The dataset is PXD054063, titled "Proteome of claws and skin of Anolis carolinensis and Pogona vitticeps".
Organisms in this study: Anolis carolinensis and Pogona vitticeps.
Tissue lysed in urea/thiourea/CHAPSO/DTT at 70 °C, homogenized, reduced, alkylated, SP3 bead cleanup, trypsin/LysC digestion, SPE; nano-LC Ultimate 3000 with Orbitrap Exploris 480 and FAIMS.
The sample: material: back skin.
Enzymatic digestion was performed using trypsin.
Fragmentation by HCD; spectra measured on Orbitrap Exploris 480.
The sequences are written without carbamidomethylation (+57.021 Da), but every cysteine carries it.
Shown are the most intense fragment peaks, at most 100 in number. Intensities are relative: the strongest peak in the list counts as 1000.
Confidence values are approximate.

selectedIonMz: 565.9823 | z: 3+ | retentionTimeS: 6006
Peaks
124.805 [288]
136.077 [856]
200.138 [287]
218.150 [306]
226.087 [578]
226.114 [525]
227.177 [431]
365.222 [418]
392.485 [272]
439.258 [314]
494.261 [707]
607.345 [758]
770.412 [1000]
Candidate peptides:
- LLETIDQLYLEFAK (90%)
Molecular formula: C80H126N16O24
Calculated mass: 1694.9131 Da
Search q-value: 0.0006
Precursor neutral mass: 1694.925 Da
Order taken from the database: E3-L8, A13-K14
Fragment ions: {"y2": 218.15, "y3": 365.22, "y4": 494.26, "y5": 607.35, "y6": 770.41, "b2": 227.18, "y2-H2O": 200.14, "b4-H2O": 439.26, "Y immonium": 136.08}